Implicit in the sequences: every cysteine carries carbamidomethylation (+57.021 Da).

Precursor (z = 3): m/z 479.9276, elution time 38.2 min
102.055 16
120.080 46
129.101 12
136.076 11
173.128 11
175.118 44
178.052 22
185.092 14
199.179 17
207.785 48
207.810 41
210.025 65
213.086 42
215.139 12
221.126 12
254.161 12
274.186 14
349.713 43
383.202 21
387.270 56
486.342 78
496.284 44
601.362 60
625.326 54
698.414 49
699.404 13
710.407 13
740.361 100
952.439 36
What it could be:
* RPELEDPDVLVR | firm, 99%
Chemical formula: C62H104N18O21
Monoisotopic mass: 1436.7623 Da
Cleavages seen: 10 of 11
Protein: 5-methyltetrahydropteroyltriglutamate-homocysteine S-methyltransferase (RAM_01990, A0A9R0NQR9)
Organism: Amycolatopsis mediterranei
Observed mass: 1436.761 Da
Stretches of unproven order: R1-P2
Peak assignments: {"175.118": "y1", "274.186": "y2", "387.270": "y3", "486.342": "y4", "601.362": "y5", "698.414": "y6", "349.713": "y6++", "254.161": "b2", "383.202": "b3", "496.284": "b4", "625.326": "b5", "740.361": "b6", "952.439": "b8", "185.092": "internal-DP-CO", "213.086": "internal-DP", "102.055": "immonium E"}

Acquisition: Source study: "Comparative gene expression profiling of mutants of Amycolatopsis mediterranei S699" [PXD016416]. Source organism: Amycolatopsis mediterranei S699. Sample details: material: cells. The sample was digested using trypsin. Acquisition instrument: Q Exactive.